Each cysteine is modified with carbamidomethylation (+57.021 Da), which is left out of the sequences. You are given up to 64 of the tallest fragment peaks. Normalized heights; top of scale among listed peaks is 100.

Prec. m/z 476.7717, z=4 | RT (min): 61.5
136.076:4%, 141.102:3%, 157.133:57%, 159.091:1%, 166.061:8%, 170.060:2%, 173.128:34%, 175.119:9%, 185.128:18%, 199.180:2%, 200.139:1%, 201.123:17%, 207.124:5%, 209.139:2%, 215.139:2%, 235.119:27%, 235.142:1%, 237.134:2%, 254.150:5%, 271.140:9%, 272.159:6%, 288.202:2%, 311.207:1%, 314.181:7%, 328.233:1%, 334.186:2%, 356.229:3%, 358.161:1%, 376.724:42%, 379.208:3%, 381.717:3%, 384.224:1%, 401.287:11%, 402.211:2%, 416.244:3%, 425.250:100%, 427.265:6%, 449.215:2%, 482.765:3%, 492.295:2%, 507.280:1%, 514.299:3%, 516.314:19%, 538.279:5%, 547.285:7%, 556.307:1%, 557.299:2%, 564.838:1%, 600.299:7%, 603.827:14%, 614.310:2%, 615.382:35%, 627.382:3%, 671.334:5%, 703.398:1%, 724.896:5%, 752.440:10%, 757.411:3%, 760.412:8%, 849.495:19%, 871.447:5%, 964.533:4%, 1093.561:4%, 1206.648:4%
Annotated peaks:
  175.119 y1
  288.202 y2
  401.287 y3
  516.314 y4
  615.382 y5
  752.440 y6
  376.724 y6²⁺
  849.495 y7
  425.250 y7²⁺
  482.765 y8²⁺
  1093.561 y9
  547.285 y9²⁺
  1206.648 y10
  603.827 y10²⁺
  724.896 y11²⁺
  760.412 y12²⁺
  507.280 y12³⁺
  185.128 b2
  272.159 b3
  416.244 y7-H2O²⁺
  538.279 y9-H2O²⁺
  254.150 b3-H2O
  157.133 a2
  173.128 int LS-CO
  201.123 int LS
  207.124 int PH-CO
  209.139 int HV-CO
  235.119 int PH
  237.134 int HV
  314.181 int AK(+114.04)
  328.233 int K(+114.04)L-CO
  334.186 int PHV
  356.229 int K(+114.04)L
  358.161 int LED
  427.265 int LAK(+114.04)
  449.215 int DPHV
  514.299 int SLAK(+114.04)
  556.307 int AK(+114.04)LE
  600.299 int K(+114.04)LED
Peptide call: ALSLAK(+114.04)LEDPHVDIIR
Confidence: firm
Mods: a diglycine remnant of ubiquitin on K6
Elemental formula: C84H142N24O26
Theoretical neutral mass: 1903.0527 Da
Share of listed intensity explained: 87%
Bonds covered: 14 of 15
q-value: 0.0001
Organism: Mus musculus

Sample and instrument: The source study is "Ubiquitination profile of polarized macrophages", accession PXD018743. Sample: Mus musculus. Sample details: material: macrophages; treatment: vehicle (PBS); extract: K-ε-GG ubiquitin remnant peptide enrichment. Proteolytic enzyme: trypsin. The mass spectrometer used was Q Exactive, with HCD as the fragmentation method.